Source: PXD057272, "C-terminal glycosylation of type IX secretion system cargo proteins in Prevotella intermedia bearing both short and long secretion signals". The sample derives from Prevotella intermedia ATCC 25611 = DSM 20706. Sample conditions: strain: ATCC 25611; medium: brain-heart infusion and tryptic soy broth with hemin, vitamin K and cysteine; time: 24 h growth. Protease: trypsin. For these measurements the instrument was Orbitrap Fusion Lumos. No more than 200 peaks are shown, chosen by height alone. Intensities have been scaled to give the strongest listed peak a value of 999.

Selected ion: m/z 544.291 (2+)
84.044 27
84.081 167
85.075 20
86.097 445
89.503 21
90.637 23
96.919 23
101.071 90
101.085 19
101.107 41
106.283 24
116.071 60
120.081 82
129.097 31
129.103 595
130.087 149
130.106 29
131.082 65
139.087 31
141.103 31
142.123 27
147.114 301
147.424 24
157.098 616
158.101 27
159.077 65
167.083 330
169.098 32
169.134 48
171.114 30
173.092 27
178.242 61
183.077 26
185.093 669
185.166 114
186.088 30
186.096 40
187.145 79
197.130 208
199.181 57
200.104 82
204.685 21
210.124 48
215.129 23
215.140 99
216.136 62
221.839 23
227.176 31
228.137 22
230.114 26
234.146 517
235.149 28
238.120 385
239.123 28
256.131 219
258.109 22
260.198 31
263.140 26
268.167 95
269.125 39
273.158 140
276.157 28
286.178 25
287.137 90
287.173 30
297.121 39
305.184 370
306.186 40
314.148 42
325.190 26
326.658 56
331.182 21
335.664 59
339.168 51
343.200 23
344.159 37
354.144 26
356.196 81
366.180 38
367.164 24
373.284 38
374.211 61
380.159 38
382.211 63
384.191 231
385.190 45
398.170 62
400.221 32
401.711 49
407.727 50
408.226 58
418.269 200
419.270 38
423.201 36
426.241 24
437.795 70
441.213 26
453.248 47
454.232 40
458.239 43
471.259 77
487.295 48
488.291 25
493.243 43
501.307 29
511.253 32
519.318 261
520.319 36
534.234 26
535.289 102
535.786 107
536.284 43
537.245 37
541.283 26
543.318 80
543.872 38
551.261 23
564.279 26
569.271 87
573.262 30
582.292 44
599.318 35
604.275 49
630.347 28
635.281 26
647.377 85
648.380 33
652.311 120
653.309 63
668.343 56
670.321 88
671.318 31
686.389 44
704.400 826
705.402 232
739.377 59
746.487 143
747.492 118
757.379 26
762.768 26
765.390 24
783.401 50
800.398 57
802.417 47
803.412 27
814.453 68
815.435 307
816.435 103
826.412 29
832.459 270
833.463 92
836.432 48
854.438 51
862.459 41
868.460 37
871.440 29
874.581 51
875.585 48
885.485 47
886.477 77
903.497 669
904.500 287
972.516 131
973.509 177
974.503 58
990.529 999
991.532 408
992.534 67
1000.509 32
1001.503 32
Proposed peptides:
1) PSAQGQTLASK, 0.99
Modified residues: none; Monoisotopic mass: 1086.5669 Da; Share of listed intensity explained: 78%; Bond coverage: 10 of 10; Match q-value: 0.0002; Precursor neutral mass: 1086.567 Da; Cleavage: one end was not made by the enzyme; Stretches of unproven order: none
Fragment assignments:
84.04  imm. Q-NH3
84.08  imm. K-NH3
86.10  imm. L/I
101.07  imm. Q
101.11  imm. K
129.10  y1-H2O
130.09  y1-NH3
130.11  y1-H2O iso1
131.08  internal-SA-CO
147.11  y1
157.10  a2
158.10  a2 iso1
159.08  internal-SA
167.08  b2-H2O
185.09  b2
186.09  internal-QG
186.10  b2 iso1
187.15  internal-TL-CO
197.13  internal-TL-H2O
200.10  internal-AQ
215.14  internal-TL
216.14  y2-H2O
228.14  a3
230.11  internal-QT
234.15  y2
235.15  y2 iso1
238.12  b3-H2O
239.12  b3-H2O iso1
256.13  b3
268.17  internal-TLA-H2O
269.13  internal-SAQ-H2O
286.18  internal-TLA
287.14  internal-SAQ
287.17  y3-H2O
305.18  y3
306.19  y3 iso1
314.15  internal-QGQ
325.19  internal-QTL-H2O
343.20  internal-QTL
344.16  internal-SAQG
356.20  a4
366.18  b4-H2O
367.16  b4-NH3
384.19  b4
400.22  internal-GQTL
407.73  y8-H2O++
418.27  y4
419.27  y4 iso1
423.20  b5-H2O
441.21  b5
501.31  y5-H2O
519.32  y5
520.32  y5 iso1
535.29  prec-H2O++
535.79  prec-NH3++
536.28  prec-NH3++ iso1
551.26  b6-H2O
569.27  b6
630.35  y6-NH3
647.38  y6
648.38  y6 iso1
652.31  b7-H2O
653.31  b7-H2O iso1
670.32  b7
686.39  y7-H2O
704.40  y7
705.40  y7 iso1
765.39  b8-H2O
783.40  b8
814.45  y8-H2O
815.44  y8-NH3
816.44  y8-NH3 iso1
832.46  y8
833.46  y8 iso1
836.43  b9-H2O
854.44  b9
885.49  y9-H2O
886.48  y9-NH3
903.50  y9
904.50  y9 iso1
972.52  y10-H2O
973.51  y10-NH3
990.53  y10
991.53  y10 iso1
992.53  y10 iso2